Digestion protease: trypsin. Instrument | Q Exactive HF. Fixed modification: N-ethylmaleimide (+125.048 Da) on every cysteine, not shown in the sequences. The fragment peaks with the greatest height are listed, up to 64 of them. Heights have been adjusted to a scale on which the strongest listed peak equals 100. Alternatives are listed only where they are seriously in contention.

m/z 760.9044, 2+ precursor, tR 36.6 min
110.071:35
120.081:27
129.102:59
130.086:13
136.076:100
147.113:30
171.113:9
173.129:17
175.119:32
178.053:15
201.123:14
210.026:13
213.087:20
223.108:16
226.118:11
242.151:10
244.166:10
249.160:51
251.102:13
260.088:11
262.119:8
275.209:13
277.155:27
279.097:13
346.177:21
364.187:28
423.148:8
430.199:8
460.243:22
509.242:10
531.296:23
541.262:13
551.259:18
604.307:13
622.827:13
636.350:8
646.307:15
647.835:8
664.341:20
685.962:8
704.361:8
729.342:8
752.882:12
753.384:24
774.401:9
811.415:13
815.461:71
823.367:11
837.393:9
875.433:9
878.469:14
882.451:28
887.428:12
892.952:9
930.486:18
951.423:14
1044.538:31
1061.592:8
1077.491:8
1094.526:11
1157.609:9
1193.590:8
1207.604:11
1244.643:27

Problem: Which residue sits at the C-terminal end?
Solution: K, lysine.

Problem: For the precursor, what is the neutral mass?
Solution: 1519.794 Da, the result of (m/z minus 1.00728) times 2.

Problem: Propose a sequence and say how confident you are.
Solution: LYSLNDPTLNDKK [99%]

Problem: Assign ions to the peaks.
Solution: Imm-Y = 136.076, y7 = 815.461, y1-H2O = 129.102, a2 = 249.160, y9 = 1044.538, y1 = 147.113, b3 = 364.187, y11 = 1244.643, b2 = 277.155, b3-H2O = 346.177, y8 = 930.486, y11(2+) = 622.827, internal PTLND = 541.262, y1-NH3 = 130.086, y2 = 275.209, y10 = 1157.609, y12(2+) = 704.361

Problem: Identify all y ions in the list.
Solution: y1, y2, y7, y8, y9, y10, y11 and y12.

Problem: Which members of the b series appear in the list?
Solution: b2 and b3.

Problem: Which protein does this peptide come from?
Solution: Popeye domain-containing protein 1 (Popdc1, Q3BCU4), residues 261 to 273 (shared; other genes: 1).

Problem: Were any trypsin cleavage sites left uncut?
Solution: The missed-cleavage count is 1, with no cut after K12.